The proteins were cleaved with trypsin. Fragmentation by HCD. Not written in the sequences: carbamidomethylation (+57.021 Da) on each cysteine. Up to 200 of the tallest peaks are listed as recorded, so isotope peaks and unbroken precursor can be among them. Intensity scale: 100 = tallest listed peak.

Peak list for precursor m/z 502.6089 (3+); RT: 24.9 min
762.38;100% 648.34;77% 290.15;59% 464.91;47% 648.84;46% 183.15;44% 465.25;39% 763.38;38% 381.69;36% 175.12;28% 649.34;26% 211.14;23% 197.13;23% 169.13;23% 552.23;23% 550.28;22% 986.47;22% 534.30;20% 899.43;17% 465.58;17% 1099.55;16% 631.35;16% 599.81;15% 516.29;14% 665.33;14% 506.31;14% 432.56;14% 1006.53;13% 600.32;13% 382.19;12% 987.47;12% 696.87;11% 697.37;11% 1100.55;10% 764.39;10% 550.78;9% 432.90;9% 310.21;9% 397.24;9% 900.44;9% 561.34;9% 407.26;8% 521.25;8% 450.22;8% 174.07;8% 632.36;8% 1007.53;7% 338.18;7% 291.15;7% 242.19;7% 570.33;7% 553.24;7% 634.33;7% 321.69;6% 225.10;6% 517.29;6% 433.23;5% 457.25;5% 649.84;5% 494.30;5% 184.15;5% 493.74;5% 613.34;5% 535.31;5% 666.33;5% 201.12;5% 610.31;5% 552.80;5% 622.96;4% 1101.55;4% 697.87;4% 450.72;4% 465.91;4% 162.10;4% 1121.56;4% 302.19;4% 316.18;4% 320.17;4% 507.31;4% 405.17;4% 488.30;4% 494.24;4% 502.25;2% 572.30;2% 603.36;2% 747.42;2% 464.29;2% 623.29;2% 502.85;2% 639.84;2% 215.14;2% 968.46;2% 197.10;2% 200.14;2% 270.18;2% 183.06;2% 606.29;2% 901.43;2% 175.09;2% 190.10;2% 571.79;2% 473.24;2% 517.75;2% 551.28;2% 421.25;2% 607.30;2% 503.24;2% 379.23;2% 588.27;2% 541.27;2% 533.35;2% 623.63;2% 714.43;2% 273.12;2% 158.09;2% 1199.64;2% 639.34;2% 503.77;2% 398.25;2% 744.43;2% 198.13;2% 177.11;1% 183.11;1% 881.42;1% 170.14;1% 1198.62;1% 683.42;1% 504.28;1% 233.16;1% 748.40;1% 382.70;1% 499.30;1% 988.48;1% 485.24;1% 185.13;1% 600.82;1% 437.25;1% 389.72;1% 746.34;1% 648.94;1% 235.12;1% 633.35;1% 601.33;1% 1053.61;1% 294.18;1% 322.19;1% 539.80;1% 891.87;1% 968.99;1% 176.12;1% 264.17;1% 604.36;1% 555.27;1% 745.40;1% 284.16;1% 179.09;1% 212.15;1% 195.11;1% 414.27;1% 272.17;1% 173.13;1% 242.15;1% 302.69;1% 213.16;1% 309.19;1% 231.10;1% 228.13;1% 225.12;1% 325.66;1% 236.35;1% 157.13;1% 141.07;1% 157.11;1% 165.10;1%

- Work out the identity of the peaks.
  y1 +R = 175.12 | y2 +N[+0.9840] = 290.15 | y3 +D = 405.17 | y4 +F = 552.23 | y5 +I = 665.33 | y6 +P = 762.38 | y6 2+ = 381.69 | y7 +H = 899.43 | y7 2+ = 450.22 | y8 +S = 986.47 | y8 2+ = 493.74 | y9 +L = 1099.55 | y9 2+ = 550.28 | y10 +V = 1198.62 | y10 2+ = 599.81 | y11 2+ +P = 648.34 | y11 3+ = 432.56 | y12 2+ +P = 696.87 | y12 3+ = 464.91 | b2 +LP = 211.14 | b7 = 744.43 | b8 2+ +P = 421.25 | y1-H2O = 157.11 | y1-NH3 = 158.09 | y2-NH3 = 273.12 | y7-H2O = 881.42 | y8-H2O = 968.46 | y9-H2O 2+ = 541.27 | y11-H2O 2+ = 639.34 | a2 = 183.15 | int. PV-CO = 169.13 | int. LS-CO = 173.13 | int. LS-H2O = 183.11 | int. PP = 195.11 | int. SH-CO = 197.10 | int. PV = 197.13 | int. LS = 201.12 | int. VL = 213.16 | int. SH = 225.10 | int. HP = 235.12 | int. PPV = 294.18 | int. PVL = 310.21 | int. LSH-H2O = 320.17 | int. LSH = 338.18 | int. PVLS = 397.24 | int. VLSH = 437.25 | int. PIFD = 473.24 | int. PPVLS = 494.30 | int. PVLSH = 534.30 | int. PIFDN[+0.9840] = 588.27 | int. PPVLSH = 631.35 | int. PV-CO isotope = 170.14 | y1 isotope = 176.12 | a2 isotope = 184.15 | int. PV isotope = 198.13 | b2 isotope = 212.15 | y2 isotope = 291.15 | y6 2+ isotope = 382.19 | y6 2+ 2nd isotope = 382.70 | int. PVLS isotope = 398.25 | y11 3+ isotope = 432.90 | y11 3+ 2nd isotope = 433.23 | y7 2+ isotope = 450.72 | y12 3+ isotope = 465.25 | y12 3+ 2nd isotope = 465.58 | y12 3+ 3rd isotope = 465.91 | y8 2+ isotope = 494.24 | int. PVLSH isotope = 535.31 | y9 2+ isotope = 550.78 | y9 2+ 2nd isotope = 551.28 | y10 2+ isotope = 600.32 | y10 2+ 2nd isotope = 600.82 | int. PPVLSH isotope = 632.36 | y11-H2O 2+ isotope = 639.84 | y11 2+ isotope = 648.84 | y11 2+ 2nd isotope = 649.34 | y11 2+ 3rd isotope = 649.84 | y5 isotope = 666.33 | y12 2+ isotope = 697.37 | y12 2+ 2nd isotope = 697.87 | y6 isotope = 763.38 | y6 2nd isotope = 764.39 | y7 isotope = 900.44 | y7 2nd isotope = 901.43 | y8 isotope = 987.47 | y8 2nd isotope = 988.48 | y9 isotope = 1100.55 | y9 2nd isotope = 1101.55 | y10 isotope = 1199.64

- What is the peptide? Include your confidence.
  LPPVLSHPIFDN[+0.9840]R (firm, 99%)